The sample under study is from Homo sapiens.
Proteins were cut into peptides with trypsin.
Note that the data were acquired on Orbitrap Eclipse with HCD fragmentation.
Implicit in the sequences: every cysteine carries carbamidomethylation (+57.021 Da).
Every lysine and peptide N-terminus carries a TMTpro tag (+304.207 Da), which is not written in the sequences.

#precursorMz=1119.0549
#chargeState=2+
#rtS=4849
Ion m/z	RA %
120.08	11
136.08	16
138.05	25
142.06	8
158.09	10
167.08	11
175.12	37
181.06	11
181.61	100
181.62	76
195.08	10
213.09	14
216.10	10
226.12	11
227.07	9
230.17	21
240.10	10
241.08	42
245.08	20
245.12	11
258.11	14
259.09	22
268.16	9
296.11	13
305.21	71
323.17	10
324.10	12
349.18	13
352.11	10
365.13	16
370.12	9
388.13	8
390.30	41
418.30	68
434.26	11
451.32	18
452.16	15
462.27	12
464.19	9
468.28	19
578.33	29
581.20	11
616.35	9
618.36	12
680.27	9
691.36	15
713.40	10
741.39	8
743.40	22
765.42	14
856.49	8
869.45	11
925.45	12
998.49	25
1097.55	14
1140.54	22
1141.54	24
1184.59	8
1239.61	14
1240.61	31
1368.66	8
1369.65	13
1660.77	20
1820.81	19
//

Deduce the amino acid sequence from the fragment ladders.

The precursor at m/z 1119.0549 with charge 2+ has a neutral mass of 2236.095 Da.

From the C-terminus, the y series, with water plus one proton (19.018) as its origin:
y1 175.12: +156.10 = R
y3 349.18: +174.06 = perhaps S + S
y4 462.27: +113.09 = L/I
y? 618.36: +156.09 = possibly R, or G + V
y? 765.42: +147.06 = F
y? 925.45: +160.03 = C(+57.02)
y? 1140.54: +215.09 = possibly N + T, or Q + S
y? 1239.61: +99.07 = V
y? 1368.66: +129.05 = E
From the last y ion up to MH+: 868.44 = an open gap

b series, N-terminal residue first, counted from a proton (1.007):
b1 418.30: +417.29 = L/I with the terminal +304.21
b2 578.33: +160.03 = C(+57.02)
b3 741.39: +163.06 = Y
b4 869.45: +128.06 = Q
b5 998.49: +129.04 = E
b6 1097.55: +99.06 = V
b7 1184.59: +87.04 = S

From b 1184.59, y 925.45 and the neutral mass: 128.07 = Q

These steps get as far as LCYQEVSQCF{156.09}L{174.06}R, leaving the gaps open. L is written for L/I.

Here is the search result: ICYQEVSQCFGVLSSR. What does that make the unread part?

GV accounts for the 156.09 gap (calc. 156.090).
SS accounts for the 174.06 gap (calc. 174.064).
Total: 2236.094 Da calculated, 2236.095 Da from the precursor.

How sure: secure
Peak identities: 120.08: immonium F, 136.08: immonium Y, 158.09: y1-NH3, 175.12: y1, 245.12: y2-NH3, 305.21: intact tag, 349.18: y3, 365.13: internal-CFG, 390.30: a1, 418.30: b1, 452.16: internal-CYQ, 462.27: y4, 464.19: internal-CFGV, 578.33: b2, 581.20: internal-CYQE, 618.36: y6, 713.40: a3, 741.39: b3, 765.42: y7, 869.45: b4, 925.45: y8, 998.49: b5, 1097.55: b6, 1140.54: y10, 1141.54: y10 13C, 1184.59: b7, 1239.61: y11, 1368.66: y12